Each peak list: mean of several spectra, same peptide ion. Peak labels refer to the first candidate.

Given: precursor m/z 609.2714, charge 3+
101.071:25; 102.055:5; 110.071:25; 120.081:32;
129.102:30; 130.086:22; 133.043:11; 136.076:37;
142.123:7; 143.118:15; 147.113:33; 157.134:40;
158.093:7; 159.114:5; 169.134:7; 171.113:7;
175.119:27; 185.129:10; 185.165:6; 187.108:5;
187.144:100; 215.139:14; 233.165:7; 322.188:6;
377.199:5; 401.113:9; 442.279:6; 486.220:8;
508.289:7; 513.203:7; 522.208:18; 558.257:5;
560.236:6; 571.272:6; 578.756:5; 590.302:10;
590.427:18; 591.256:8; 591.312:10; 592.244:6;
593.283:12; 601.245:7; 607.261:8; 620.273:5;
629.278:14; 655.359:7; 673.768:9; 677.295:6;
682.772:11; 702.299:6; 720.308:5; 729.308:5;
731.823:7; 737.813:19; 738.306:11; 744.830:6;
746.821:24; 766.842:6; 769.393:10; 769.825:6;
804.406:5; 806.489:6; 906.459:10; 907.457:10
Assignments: 101.071 -> Imm-Q, 102.055 -> a1+, 110.071 -> Imm-H, 120.081 -> Imm-F, 158.093 -> y1-NH3+, 175.119 -> y1+, 215.139 -> a2+, 322.188 -> y2+, 508.289 -> y4+, 655.359 -> y5+, 769.393 -> y6+, 906.459 -> y7+, 907.457 -> y7+ isotope
Candidates:
1) [Carboxymethyl]-ALQEC[Carboxymethyl]MQHNFSVFR (very likely, 90%)
Elemental formula: C78H116N22O25S2
Calculated mass: 1824.7923 Da
Matched intensity: 22%
Protein's organism: Escherichia coli

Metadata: Species of origin: Escherichia coli. Tandem mass spectra were obtained by HCD.